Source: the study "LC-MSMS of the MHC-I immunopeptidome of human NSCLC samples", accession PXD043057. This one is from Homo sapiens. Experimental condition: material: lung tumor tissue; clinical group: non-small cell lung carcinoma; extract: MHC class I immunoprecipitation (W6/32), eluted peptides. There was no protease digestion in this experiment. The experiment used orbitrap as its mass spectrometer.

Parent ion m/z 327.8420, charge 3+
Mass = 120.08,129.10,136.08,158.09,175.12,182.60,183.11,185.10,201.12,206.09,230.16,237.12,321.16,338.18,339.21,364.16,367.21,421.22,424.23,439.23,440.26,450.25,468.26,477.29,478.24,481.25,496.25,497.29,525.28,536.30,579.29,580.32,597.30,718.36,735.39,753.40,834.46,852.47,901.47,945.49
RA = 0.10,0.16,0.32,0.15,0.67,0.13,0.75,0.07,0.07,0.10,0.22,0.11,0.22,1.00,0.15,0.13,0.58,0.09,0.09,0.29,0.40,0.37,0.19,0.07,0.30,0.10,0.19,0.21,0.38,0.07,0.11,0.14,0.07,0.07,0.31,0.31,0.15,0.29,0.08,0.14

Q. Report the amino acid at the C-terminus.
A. R, that is, arginine.

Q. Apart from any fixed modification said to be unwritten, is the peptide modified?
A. No modifications to list.

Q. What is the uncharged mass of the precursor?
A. That works out to 980.504 Da: (m/z − 1.00728) × 3.

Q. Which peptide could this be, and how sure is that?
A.
1. EVRTGTYR, 99%

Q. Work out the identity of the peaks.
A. y1+ 175.12 | y2+ 338.18 | y3+ 439.23 | y4+ 496.25 | y5+ 597.30 | y6+ 753.40 | y7+ 852.47 | y1-NH3+ 158.09 | y2-NH3+ 321.16 | y3-H2O+ 421.22 | y4-H2O+ 478.24 | y5-H2O+ 579.29 | y6-H2O+ 735.39 | y7-H2O+ 834.46 | b3-H2O+ 367.21 | b4-H2O+ 468.26 | b5-H2O+ 525.28 | a2+ 201.12 | immonium Y 136.08

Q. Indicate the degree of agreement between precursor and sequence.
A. Theoretical m/z 327.8419; mass error +0.2 ppm.

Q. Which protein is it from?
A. Tubulin alpha-1A chain (TUBA1A, Q71U36), residues 77 to 84 (not unique: other genes encoding it, 4).

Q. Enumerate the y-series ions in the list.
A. y1, y2, y3, y4, y5, y6 and y7.